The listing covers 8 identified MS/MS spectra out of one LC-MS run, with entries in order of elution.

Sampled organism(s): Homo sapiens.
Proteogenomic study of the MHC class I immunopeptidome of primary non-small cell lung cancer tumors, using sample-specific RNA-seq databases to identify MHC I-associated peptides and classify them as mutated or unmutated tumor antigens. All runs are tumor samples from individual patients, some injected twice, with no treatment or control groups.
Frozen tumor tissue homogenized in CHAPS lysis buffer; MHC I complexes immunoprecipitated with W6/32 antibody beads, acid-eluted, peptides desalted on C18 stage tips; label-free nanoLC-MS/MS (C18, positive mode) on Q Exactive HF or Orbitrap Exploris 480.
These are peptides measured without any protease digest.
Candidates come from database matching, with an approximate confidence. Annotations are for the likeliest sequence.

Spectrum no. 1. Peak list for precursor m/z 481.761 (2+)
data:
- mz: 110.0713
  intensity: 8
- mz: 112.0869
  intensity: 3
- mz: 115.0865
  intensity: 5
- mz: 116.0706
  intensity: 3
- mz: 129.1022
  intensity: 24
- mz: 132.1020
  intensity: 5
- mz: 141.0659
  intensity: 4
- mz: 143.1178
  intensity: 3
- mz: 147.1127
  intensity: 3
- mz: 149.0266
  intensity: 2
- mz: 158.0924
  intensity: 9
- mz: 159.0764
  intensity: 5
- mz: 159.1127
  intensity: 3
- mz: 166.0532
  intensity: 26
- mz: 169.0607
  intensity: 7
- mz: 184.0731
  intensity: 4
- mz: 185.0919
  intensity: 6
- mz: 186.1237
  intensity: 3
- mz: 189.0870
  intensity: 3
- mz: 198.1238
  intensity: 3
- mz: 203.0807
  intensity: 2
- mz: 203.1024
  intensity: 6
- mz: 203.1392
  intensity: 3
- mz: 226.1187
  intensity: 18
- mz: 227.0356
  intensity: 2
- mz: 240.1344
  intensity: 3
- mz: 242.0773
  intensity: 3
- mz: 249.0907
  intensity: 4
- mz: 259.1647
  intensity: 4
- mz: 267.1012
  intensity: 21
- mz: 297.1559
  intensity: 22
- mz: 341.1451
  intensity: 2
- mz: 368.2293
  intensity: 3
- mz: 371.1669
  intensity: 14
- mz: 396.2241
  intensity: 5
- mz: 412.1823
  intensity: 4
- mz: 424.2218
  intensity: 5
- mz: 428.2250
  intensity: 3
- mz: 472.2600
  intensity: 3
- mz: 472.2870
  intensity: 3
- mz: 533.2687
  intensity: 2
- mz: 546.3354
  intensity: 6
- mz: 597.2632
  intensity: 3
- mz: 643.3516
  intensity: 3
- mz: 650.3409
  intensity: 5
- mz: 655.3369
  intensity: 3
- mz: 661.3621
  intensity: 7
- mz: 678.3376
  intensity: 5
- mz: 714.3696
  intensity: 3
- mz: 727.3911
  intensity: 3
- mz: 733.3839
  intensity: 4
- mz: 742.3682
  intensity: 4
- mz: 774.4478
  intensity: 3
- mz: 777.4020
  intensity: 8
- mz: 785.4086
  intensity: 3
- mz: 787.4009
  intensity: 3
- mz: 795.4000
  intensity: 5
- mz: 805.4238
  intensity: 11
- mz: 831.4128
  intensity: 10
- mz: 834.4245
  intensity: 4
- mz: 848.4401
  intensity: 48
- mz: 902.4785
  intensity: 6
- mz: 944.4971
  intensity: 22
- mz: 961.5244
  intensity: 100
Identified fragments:
132.1020,y_1 +L
203.1392,y_2 +A
834.4245,y_8
831.4128,b_8
240.1344,b_2-H2O
655.3369,b_6-H2O
742.3682,b_7-H2O
Interpretation: KEEGKTSAL
Probability: 90%
Elemental formula: C40H71N11O16
Bonds covered: 3 of 8
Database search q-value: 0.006
Protein: Zinc finger FYVE domain-containing protein 16 (ZFYVE16, Q7Z3T8)
Taxon: Homo sapiens

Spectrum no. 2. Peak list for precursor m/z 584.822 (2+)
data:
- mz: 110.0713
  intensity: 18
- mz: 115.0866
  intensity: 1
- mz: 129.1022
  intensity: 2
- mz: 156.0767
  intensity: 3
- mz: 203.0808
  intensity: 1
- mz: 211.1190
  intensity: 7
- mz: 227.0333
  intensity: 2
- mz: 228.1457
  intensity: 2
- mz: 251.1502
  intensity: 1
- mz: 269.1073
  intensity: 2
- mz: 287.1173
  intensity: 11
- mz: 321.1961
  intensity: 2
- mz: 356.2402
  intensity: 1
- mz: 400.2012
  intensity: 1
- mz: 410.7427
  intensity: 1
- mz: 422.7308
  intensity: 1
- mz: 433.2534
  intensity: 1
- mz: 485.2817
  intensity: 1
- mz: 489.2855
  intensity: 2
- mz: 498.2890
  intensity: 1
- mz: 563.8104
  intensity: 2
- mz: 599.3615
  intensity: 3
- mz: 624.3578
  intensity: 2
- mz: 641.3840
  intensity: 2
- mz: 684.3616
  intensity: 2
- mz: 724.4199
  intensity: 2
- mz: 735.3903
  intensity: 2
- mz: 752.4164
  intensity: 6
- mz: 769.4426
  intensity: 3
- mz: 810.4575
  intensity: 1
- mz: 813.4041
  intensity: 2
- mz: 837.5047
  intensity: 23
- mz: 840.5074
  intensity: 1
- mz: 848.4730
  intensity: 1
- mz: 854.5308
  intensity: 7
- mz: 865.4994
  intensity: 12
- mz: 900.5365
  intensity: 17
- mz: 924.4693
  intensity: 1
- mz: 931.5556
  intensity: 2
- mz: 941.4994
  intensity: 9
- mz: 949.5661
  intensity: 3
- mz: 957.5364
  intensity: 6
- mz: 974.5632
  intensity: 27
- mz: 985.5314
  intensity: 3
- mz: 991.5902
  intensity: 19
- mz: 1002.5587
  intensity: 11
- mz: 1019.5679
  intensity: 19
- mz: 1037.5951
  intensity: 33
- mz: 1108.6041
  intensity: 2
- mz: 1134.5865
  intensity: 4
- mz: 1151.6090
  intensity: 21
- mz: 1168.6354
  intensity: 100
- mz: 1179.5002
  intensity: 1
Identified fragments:
287.1173,y_2 +HM
400.2012,y_3 +L
684.3616,y_5 +RQ
813.4041,y_6 +E
941.4994,y_7 +K
228.1457,b_2 +AR
356.2402,b_3 +K
485.2817,b_4 +E
641.3840,b_5 +R
321.1961,b_5²⁺
769.4426,b_6 +Q
269.1073,y_2-H2O
924.4693,y_7-NH3
211.1190,b_2-NH3
624.3578,b_5-NH3
752.4164,b_6-NH3
865.4994,b_7-NH3
433.2534,b_7-NH3²⁺
1002.5587,b_8-NH3
1168.6354,precursor
110.0713,Imm-H
Interpretation: ARKERQLHM
Probability: 99%
Elemental formula: C48H85N19O13S
Bonds covered: 6 of 8
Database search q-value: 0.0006

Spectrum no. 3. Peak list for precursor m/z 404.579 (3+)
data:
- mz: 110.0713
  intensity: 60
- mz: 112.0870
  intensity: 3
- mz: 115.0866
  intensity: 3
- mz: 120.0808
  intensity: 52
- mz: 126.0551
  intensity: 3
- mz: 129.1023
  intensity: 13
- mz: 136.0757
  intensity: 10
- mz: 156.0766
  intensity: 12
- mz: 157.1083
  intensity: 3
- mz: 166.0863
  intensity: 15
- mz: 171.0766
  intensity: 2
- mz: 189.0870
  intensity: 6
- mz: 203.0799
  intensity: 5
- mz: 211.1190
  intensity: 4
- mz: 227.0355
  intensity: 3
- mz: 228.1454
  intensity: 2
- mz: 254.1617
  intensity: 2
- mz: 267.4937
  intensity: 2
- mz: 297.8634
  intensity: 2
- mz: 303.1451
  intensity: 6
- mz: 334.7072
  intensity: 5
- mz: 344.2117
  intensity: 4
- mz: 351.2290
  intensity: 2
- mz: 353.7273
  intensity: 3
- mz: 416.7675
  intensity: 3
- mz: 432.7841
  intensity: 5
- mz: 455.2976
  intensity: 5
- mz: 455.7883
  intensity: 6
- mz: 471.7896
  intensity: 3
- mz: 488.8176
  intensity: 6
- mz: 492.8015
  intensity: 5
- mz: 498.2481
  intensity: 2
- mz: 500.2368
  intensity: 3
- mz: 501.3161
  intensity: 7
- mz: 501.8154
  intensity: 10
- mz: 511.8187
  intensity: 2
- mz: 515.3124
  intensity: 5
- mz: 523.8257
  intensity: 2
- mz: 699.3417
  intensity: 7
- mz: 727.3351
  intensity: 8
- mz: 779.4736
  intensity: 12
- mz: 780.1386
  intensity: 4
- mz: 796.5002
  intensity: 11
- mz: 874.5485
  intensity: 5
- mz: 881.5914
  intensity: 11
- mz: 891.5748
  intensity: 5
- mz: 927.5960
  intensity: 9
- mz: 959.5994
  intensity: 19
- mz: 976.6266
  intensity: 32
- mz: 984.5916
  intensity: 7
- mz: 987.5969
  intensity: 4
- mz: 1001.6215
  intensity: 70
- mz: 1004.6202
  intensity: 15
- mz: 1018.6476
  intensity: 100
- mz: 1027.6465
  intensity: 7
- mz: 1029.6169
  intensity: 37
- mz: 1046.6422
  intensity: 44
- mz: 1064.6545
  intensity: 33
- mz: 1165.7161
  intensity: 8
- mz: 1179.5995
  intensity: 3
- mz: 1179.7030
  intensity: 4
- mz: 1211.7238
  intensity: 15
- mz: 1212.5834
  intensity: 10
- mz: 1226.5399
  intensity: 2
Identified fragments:
166.0863,y_1 +F
303.1451,y_2 +H
157.1083,b_2²⁺ +RR
334.7072,b_5²⁺ +RAQ
796.5002,b_6 +K
455.2976,b_7²⁺ +L
1046.6422,b_8 +H
523.8257,b_8²⁺
779.4736,b_6-NH3
891.5748,b_7-H2O
1029.6169,b_8-NH3
515.3124,b_8-NH3²⁺
1018.6476,a_8
1211.7238,precursor
110.0713,Imm-H
112.0870,Imm-R-NH3
120.0808,Imm-F
Interpretation: RRRAQKLHF
Probability: 99%
Elemental formula: C53H90N22O11
Bonds covered: 5 of 8
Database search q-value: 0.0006
Protein: ATP-dependent RNA helicase DDX54 (DDX54, Q8TDD1)
Taxon: Homo sapiens

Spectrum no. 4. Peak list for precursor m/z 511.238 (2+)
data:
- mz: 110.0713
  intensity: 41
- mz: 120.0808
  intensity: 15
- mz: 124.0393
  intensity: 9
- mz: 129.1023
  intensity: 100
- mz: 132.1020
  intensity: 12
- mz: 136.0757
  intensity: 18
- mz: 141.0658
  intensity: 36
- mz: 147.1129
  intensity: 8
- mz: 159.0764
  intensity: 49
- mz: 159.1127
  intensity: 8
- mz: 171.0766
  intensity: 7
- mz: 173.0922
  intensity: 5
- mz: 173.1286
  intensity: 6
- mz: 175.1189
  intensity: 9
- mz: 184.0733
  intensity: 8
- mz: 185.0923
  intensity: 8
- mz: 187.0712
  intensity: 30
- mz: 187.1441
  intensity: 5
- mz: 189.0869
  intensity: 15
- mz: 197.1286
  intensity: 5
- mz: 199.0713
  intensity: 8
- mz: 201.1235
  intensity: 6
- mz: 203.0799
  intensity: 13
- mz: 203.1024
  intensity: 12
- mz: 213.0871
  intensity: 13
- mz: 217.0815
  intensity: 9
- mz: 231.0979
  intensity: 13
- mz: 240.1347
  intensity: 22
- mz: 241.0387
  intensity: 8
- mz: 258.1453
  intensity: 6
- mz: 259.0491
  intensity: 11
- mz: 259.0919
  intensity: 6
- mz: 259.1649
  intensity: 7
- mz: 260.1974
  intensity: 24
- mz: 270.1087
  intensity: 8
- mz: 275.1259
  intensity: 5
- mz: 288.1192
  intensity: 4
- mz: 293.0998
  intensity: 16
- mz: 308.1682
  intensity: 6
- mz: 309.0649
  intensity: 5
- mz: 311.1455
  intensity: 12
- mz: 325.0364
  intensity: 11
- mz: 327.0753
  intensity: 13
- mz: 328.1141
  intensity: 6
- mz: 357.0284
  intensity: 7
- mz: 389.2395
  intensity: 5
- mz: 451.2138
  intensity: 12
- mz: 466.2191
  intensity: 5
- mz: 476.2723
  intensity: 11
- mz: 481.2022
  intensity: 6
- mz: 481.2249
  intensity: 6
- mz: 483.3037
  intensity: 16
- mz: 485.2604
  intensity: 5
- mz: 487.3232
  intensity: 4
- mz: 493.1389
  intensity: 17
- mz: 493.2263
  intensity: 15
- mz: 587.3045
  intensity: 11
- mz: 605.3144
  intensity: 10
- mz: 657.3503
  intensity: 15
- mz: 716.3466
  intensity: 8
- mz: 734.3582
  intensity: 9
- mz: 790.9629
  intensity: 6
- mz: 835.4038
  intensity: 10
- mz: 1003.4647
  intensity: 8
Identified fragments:
132.1020,y_1 +L
260.1974,y_2 +K
389.2395,y_3 +E
476.2723,y_4 +S
605.3144,y_5 +E
734.3582,y_6 +E
835.4038,y_7 +T
187.0712,b_2 +GE
288.1192,b_3 +T
587.3045,y_5-H2O
716.3466,y_6-H2O
270.1087,b_3-H2O
159.0764,a_2
Interpretation: GETEESEKL
Probability: 99%
Elemental formula: C41H68N10O20
Bonds covered: 7 of 8
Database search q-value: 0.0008
Protein: Mediator of RNA polymerase II transcription subunit 1 (MED1, Q15648)
Taxon: Homo sapiens

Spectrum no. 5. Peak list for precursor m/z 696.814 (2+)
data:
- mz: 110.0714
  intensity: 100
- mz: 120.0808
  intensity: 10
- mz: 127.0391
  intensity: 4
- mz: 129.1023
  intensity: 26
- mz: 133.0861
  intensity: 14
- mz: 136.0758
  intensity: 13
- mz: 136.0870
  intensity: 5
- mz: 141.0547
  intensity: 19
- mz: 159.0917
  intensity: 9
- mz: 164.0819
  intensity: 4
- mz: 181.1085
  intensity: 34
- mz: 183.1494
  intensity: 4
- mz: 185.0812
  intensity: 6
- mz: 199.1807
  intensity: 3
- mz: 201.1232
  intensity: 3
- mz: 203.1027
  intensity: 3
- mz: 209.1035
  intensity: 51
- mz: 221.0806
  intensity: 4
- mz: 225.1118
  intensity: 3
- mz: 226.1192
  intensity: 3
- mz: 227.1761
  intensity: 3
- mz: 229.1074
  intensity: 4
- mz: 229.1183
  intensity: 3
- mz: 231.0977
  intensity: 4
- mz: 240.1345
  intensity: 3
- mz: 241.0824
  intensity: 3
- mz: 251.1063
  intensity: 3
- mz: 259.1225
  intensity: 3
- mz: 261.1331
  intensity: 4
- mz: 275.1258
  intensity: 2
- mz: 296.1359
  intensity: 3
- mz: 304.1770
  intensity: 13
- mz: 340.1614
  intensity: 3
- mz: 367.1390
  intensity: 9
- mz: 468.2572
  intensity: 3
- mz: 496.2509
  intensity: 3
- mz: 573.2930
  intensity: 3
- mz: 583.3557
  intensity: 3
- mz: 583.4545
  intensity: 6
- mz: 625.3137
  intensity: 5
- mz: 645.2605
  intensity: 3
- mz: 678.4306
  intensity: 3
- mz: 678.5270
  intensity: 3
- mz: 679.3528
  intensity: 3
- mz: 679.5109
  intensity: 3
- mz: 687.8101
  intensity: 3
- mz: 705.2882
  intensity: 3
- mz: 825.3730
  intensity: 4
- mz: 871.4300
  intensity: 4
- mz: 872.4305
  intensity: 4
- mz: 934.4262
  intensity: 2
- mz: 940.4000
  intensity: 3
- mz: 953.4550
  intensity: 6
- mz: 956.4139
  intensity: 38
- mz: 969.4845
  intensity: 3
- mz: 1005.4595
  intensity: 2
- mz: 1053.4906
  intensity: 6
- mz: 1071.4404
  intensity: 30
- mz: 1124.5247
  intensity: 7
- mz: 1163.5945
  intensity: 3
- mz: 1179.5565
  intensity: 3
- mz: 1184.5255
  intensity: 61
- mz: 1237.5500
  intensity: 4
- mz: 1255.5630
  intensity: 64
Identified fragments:
251.1063,y_2 +TM
956.4139,y_8
1071.4404,y_9 +D
1184.5255,y_10 +I
1255.5630,y_11 +A
209.1035,b_2 +HA
705.2882,y_6-NH3
1237.5500,y_11-H2O
304.1770,b_3-H2O
181.1085,a_2
687.8101,precursor-H2O²⁺
201.1232,internal ID-CO
203.1027,internal ET-CO
229.1183,internal ID
231.0977,internal ET
110.0714,Imm-H
120.0808,Imm-F
Interpretation: HAIDSFREGETM
Probability: 90%
Elemental formula: C58H89N17O21S
Bonds covered: 5 of 11
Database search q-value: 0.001
Protein: U4/U6.U5 tri-snRNP-associated protein 1 (SART1, O43290)
Taxon: Homo sapiens

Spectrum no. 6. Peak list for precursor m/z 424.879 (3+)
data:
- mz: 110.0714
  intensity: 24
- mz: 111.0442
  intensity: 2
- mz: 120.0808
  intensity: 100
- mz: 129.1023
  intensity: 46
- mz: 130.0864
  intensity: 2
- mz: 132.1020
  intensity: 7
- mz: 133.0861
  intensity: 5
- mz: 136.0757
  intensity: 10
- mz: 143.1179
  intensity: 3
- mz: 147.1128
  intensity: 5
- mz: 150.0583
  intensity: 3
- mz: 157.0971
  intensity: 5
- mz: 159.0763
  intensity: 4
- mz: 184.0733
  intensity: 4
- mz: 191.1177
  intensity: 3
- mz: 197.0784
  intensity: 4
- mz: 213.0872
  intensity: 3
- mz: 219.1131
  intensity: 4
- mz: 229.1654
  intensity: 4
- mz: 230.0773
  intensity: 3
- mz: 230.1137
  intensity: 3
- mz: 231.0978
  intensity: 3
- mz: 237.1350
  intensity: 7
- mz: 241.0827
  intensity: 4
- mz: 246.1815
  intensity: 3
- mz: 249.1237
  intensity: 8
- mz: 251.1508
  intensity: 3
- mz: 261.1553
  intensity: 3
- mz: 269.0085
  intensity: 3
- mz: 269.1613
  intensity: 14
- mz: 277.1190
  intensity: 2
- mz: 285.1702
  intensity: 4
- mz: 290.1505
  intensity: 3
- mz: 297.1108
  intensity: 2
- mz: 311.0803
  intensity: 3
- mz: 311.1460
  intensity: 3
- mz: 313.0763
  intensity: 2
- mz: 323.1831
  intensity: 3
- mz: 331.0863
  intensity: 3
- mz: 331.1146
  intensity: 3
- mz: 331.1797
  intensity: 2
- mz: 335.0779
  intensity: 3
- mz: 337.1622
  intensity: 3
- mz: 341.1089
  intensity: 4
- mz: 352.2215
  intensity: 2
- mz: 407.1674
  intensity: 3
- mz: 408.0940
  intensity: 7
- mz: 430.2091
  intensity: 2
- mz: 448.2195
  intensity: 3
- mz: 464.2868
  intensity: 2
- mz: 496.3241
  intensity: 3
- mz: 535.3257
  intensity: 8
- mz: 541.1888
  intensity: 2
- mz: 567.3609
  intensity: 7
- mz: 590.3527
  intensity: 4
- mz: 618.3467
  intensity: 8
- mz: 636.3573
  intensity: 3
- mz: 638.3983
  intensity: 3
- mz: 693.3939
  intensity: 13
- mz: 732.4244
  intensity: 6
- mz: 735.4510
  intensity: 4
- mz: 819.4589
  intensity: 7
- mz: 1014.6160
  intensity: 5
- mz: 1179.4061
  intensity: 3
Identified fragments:
132.1020,y_1 +L
269.1613,y_2 +H
496.3241,y_4 +KV
567.3609,y_5 +A
638.3983,y_6 +A
277.1190,b_2 +FE
251.1508,y_2-H2O
249.1237,a_2
110.0714,Imm-H
120.0808,Imm-F
Interpretation: FEEDNAAKVHL
Probability: 99%
Elemental formula: C56H85N15O19
Bonds covered: 6 of 10
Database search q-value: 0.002
Protein: Pre-mRNA-splicing factor ATP-dependent RNA helicase PRP16 (DHX38, Q92620)
Taxon: Homo sapiens

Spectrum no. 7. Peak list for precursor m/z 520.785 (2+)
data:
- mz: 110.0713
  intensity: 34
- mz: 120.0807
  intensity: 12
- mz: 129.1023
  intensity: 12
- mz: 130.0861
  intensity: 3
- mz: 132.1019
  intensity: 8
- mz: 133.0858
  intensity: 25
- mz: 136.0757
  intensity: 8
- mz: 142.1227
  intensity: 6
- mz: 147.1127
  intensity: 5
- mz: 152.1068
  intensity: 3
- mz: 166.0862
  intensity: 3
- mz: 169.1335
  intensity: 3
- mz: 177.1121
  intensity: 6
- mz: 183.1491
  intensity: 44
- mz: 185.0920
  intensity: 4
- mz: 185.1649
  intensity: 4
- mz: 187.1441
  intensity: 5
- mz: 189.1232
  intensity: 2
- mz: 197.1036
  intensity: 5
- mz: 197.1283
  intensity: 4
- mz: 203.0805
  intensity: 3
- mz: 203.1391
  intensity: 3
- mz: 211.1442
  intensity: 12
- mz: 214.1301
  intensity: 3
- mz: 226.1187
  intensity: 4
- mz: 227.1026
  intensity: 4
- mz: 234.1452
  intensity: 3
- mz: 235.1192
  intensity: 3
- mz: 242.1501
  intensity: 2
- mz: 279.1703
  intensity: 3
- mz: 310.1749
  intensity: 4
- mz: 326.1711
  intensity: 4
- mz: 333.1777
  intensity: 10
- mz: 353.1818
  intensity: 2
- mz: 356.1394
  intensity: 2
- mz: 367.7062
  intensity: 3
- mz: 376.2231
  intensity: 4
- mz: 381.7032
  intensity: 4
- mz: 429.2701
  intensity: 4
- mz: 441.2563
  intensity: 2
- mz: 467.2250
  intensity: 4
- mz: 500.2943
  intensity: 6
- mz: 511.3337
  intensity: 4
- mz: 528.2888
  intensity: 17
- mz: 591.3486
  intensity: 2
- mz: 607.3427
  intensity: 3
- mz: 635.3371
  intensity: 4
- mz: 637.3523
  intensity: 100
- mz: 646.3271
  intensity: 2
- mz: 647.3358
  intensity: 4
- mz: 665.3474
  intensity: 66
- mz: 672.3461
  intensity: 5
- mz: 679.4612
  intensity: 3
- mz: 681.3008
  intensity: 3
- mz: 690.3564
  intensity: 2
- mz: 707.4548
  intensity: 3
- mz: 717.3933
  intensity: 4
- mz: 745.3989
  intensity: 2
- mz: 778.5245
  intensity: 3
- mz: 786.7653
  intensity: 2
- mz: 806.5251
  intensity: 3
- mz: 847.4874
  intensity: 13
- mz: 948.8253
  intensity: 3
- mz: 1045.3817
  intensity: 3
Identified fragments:
166.0862,y_1 +F
279.1703,y_2 +I
376.2231,y_3 +P
214.1301,b_2 +GR
441.2563,b_4 +LN
528.2888,b_5 +S
665.3474,b_6 +H
333.1777,b_6²⁺
381.7032,b_7²⁺ +P
197.1036,b_2-NH3
647.3358,b_6-H2O
500.2943,a_5
637.3523,a_6
110.0713,Imm-H
120.0807,Imm-F
Interpretation: GRLNSHPIF
Probability: 99%
Elemental formula: C47H73N15O12
Bonds covered: 6 of 8
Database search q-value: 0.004
Protein: Cation-independent mannose-6-phosphate receptor (IGF2R, P11717)
Taxon: Homo sapiens

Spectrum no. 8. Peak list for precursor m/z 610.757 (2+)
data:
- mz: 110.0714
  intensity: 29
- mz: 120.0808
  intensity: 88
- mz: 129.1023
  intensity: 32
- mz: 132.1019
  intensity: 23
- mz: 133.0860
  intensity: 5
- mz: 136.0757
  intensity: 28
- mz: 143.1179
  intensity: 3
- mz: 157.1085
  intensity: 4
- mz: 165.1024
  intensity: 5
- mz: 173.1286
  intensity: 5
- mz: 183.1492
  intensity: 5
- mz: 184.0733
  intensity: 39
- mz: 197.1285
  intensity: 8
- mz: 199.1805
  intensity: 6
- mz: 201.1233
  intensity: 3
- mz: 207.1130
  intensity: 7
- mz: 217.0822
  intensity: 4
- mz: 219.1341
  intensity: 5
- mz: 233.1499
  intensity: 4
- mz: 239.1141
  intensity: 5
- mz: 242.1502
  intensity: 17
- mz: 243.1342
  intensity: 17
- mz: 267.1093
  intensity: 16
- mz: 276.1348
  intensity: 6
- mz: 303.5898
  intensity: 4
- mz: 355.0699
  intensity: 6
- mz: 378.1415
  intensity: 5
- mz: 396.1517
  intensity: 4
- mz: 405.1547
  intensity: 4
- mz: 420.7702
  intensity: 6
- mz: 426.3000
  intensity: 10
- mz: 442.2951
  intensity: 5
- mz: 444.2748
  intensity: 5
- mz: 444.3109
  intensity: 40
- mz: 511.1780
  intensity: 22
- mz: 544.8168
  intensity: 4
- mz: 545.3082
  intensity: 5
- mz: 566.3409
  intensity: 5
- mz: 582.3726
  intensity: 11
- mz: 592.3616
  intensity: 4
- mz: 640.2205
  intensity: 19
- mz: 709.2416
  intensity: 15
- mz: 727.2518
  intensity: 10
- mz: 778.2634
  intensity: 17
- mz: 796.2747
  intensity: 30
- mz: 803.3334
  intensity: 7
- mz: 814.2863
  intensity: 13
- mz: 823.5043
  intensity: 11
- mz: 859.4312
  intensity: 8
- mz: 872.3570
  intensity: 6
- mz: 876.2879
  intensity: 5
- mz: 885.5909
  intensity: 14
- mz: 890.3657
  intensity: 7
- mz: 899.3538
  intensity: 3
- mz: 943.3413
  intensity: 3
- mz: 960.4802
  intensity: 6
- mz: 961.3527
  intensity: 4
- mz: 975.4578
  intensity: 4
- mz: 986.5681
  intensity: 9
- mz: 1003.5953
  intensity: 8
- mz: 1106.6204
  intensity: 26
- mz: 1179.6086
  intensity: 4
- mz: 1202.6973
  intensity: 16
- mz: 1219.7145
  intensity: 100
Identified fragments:
132.1019,y_1 +L
267.1093,b_2 +HE
396.1517,b_3 +E
511.1780,b_4 +D
640.2205,b_5 +E
727.2518,b_6 +S
814.2863,b_7 +S
961.3527,b_8 +F
242.1502,y_2-H2O
243.1342,y_2-NH3
378.1415,b_3-H2O
709.2416,b_6-H2O
796.2747,b_7-H2O
943.3413,b_8-H2O
239.1141,a_2
110.0714,Imm-H
120.0808,Imm-F
Interpretation: HEEDESSFQL
Probability: 99%
Elemental formula: C51H73N13O22
Bonds covered: 8 of 9
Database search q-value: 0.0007
Protein: Eukaryotic translation initiation factor 3 subunit D (EIF3D, O15371)
Taxon: Homo sapiens